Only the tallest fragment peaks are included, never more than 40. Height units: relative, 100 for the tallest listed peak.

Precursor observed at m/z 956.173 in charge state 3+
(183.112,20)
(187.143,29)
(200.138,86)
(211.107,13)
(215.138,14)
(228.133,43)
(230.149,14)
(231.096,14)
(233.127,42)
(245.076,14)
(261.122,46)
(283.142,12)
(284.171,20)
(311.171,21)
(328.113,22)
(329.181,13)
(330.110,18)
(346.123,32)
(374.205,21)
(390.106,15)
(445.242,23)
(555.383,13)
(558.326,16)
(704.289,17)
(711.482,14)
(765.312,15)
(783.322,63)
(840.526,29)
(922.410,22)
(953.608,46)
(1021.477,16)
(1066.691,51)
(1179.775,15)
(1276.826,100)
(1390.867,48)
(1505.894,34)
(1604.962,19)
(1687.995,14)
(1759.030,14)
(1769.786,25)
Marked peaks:
y5 555.38
y6 711.48
y7 840.53
y8 953.61
y9 1066.69
y10 1179.78
y11 1276.83
y12 1390.87
y13 1505.89
y14 1604.96
b2 228.13
b3 329.18
y15-CH4SO 1688.00
y16-CH4SO 1759.03
b2-NH3 211.11
b3-H2O 311.17
a2 200.14
int LT-CO 187.14
int LT 215.14
int TE 231.10
int ED 245.08
int TED-H2O 328.11
int TED 346.12
Ranking:
#1 NLTEDETIQAM(ox)VDNPILIERPIVVK [0.99]
Modifications: oxidation on M11
Monoisotopic mass: 2865.5158 Da
Bonds covered: 12 of 24
Taxon: Flavobacterium johnsoniae

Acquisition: The sample was prepared from Flavobacterium johnsoniae UW101. The sample: strain: UW101; material: soluble fraction; extract: SDS-PAGE gel bands, trypsin digest. The protease here was trypsin. The mass spectrometer was Orbitrap Fusion Lumos.